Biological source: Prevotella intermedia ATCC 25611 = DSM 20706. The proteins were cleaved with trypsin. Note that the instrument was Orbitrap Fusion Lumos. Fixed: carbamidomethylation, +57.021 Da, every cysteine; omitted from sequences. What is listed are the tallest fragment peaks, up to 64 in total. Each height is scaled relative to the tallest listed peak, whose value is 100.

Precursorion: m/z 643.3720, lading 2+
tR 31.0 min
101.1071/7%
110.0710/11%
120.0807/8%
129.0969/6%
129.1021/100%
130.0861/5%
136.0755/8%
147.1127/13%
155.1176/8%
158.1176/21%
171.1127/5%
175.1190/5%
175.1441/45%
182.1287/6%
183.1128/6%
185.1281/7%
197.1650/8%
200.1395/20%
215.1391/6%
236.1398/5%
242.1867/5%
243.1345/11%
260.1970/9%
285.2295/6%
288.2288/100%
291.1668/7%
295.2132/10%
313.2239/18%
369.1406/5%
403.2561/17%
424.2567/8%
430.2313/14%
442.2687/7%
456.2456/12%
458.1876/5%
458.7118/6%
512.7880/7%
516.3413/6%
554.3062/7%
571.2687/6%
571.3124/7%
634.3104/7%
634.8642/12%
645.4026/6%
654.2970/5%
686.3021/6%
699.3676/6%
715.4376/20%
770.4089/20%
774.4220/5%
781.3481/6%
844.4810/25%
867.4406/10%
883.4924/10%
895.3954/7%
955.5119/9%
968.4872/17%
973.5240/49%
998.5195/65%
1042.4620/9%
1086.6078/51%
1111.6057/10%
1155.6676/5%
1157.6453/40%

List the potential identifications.
KAIEEAGVIDLK
Probability: 0.99

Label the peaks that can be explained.
| m/z | ion |
|---|---|
| 101.11 | a1 |
| 129.10 | y1-H2O |
| 130.09 | y1-NH3 |
| 147.11 | y1 |
| 182.13 | b2-H2O |
| 183.11 | b2-NH3 |
| 200.14 | b2 |
| 242.19 | y2-H2O |
| 260.20 | y2 |
| 285.23 | a3 |
| 295.21 | b3-H2O |
| 313.22 | b3 |
| 424.26 | b4-H2O |
| 442.27 | b4 |
| 571.31 | b5 |
| 634.86 | precursor-NH3++ |
| 699.37 | b7 |
| 715.44 | y7 |
| 844.48 | y8 |
| 955.51 | y9-H2O |
| 973.52 | y9 |
| 1086.61 | y10 |
| 1157.65 | y11 |

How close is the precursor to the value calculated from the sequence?
Computed m/z 643.3717, giving +0.4 ppm error.

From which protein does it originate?
DUF4840 domain-containing protein (CTM46_02725, A0A2D3LIM2), residues 103 to 114.

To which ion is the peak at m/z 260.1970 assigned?
What appears at m/z 260.1970 is y2, namely the last 2 residues (LK), charge 1+.